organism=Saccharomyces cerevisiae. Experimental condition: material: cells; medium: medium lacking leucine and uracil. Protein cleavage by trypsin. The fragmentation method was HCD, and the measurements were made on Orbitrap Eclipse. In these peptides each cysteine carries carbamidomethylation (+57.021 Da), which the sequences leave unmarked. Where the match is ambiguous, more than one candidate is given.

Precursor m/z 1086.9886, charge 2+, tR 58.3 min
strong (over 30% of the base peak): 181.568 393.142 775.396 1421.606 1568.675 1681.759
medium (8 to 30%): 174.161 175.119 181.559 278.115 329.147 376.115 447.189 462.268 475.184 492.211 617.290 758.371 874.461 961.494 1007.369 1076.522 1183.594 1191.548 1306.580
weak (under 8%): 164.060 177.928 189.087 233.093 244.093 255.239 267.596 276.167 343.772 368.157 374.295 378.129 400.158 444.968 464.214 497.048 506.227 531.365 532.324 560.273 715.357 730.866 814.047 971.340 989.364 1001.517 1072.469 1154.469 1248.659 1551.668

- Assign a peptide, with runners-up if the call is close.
  YNDVLFDDDDSVPSESVTR, probability 0.99

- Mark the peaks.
  175.119 = y1 +R; 276.167 = y2 +T; 462.268 = y4 +SV; 775.396 = y7 +PSE; 874.461 = y8 +V; 961.494 = y9 +S; 1076.522 = y10 +D; 1191.548 = y11 +D; 1306.580 = y12 +D; 1421.606 = y13 +D; 1568.675 = y14 +F; 1681.759 = y15 +L; 278.115 = b2 +YN; 393.142 = b3 +D; 492.211 = b4 +V; 758.371 = y7-NH3; 376.115 = b3-NH3; 475.184 = b4-NH3; 464.214 = a4; 329.147 = internal NDV; 378.129 = internal FDD

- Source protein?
  DNA replication fork-blocking protein FOB1 (FOB1, O13329), residues 6 to 24.

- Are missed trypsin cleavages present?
  None.

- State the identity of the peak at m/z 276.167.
  The peak at m/z 276.167 is y2: the last 2 residues (TR), charge 1+.

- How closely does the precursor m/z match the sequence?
  Expected m/z 1086.9820; deviation +6.1 ppm.